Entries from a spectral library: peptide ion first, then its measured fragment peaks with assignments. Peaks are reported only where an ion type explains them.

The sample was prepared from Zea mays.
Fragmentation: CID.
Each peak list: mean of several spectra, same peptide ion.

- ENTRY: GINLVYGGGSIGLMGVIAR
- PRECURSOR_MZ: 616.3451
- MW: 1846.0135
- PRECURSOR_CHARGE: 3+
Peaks
	246.148 | 75 y2
	285.151 | 254 b3
	327.196 | 194 int. NLV
	370.237 | 194 a4
	398.228 | 63 b4
	515.322 | 999 y5
	516.318 | 56 y5 13C
	643.335 | 74 b6-NH3
	646.361 | 876 y6
	647.354 | 217 y6 13C
	660.366 | 98 b6
	666.838 | 56 y14-H2O++
	759.445 | 267 y7
	760.437 | 110 y7 13C
	816.466 | 860 y8
	900.439 | 89 b10-H2O
	918.458 | 141 b10
	929.562 | 125 y9
	1016.568 | 99 y10
	1187.626 | 83 y13
Confidence in the match: almost certain, 99%

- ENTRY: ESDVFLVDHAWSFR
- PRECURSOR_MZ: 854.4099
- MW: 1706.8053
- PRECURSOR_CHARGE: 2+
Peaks
	314.093 | 133 b3-H2O
	332.102 | 247 b3
	403.178 | 234 a4
	409.213 | 251 y3
	413.159 | 78 b4-H2O
	431.170 | 347 b4
	550.242 | 157 a5
	560.226 | 187 b5-H2O
	565.786 | 223 y9++
	578.237 | 487 b5
	595.290 | 376 y4
	639.315 | 364 y10++
	663.327 | 160 a6
	666.328 | 328 y5
	673.308 | 145 b6-H2O
	688.847 | 253 y11++
	691.320 | 430 b6
	789.884 | 142 y13++
	790.384 | 174 b7
	803.384 | 496 y6
	845.391 | 591 precursor-H2O++
	905.418 | 97 b8
	918.409 | 999 y7
	1017.476 | 785 y8
	1042.471 | 106 b9
	1113.518 | 140 b10
	1130.562 | 367 y9
	1277.628 | 254 y10
Confidence in the match: almost certain, 99%

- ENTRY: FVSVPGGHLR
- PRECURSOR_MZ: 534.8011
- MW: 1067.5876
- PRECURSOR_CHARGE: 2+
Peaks
	316.157 | 110 b3-H2O
	318.677 | 24 y6++
	334.173 | 77 b3
	349.156 | 36 int. PGGH
	425.259 | 19 y3
	539.293 | 24 y5
	619.317 | 74 y6-NH3
	636.346 | 999 y6
	735.414 | 36 y7
	805.426 | 51 y8-NH3
	822.444 | 596 y8
	921.508 | 29 y9
Confidence in the match: almost certain, 99%

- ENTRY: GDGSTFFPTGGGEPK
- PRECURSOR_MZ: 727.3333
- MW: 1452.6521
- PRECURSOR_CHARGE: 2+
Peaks
	317.102 | 23 b4
	400.139 | 70 b5-H2O
	418.153 | 57 b5
	430.221 | 17 y4
	487.241 | 23 y5
	537.222 | 47 a6
	544.264 | 69 y6
	547.205 | 124 b6-H2O
	565.216 | 125 b6
	645.308 | 56 y7
	684.287 | 100 a7
	694.272 | 166 b7-H2O
	712.283 | 186 b7
	718.318 | 58 precursor-H2O++
	718.819 | 67 precursor-H2O++ 13C
	724.350 | 33 y8-H2O
	742.362 | 999 y8
	809.334 | 16 b8
	889.428 | 483 y9
	910.379 | 19 b9
	1036.496 | 200 y10
	1137.544 | 97 y11
	1210.483 | 24 b13
Confidence in the match: almost certain, 99%